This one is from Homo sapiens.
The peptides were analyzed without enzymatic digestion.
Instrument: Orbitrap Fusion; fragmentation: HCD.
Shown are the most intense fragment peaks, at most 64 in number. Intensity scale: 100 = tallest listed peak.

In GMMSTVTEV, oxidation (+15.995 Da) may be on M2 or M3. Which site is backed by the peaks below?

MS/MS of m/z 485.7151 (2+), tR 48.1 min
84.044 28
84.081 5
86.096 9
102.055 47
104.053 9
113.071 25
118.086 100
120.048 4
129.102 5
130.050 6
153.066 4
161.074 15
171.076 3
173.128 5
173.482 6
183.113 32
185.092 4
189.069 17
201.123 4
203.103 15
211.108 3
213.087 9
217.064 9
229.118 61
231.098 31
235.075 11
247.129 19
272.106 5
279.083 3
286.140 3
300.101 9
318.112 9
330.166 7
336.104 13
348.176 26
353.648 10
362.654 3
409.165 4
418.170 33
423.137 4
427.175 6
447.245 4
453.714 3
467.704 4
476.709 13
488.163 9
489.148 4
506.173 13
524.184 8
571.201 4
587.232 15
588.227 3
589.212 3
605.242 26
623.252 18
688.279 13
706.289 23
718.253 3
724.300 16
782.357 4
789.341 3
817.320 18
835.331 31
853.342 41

Looking at b2 at 189.069 and y7 at 782.357, the match is with M3, not with M2. M3 is the modified position, so the peptide reads GMM(ox)STVTEV.

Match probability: 98%
Labelled peaks:
ion	m/z
y1	118.086
y2-18	229.118
Imm-E	102.055
b8	853.342
int(TV-18)	183.113
int(TE)	231.098
b8-18	835.331
Imm-E-18	84.044
y3	348.176
b6-18	605.242
b7-18	706.289
y2	247.129
b6	623.252
b2	189.069
b7	724.300
int(TE-28)	203.103
a2	161.074
b5-18	506.173
p-18^2+	476.709
b3	336.104
int(M(ox)S)	235.075
int(M(ox)S-18)	217.064
int(TE-18)	213.087
Imm-M	104.053
b5	524.184
y3-18	330.166
b3-64	272.106
int(TV-28)	173.128
int(TV)	201.123
y4	447.245
y7	782.357
b4	423.137
b8-64	789.341
int(MM(ox))	279.083
p-64^2+	453.714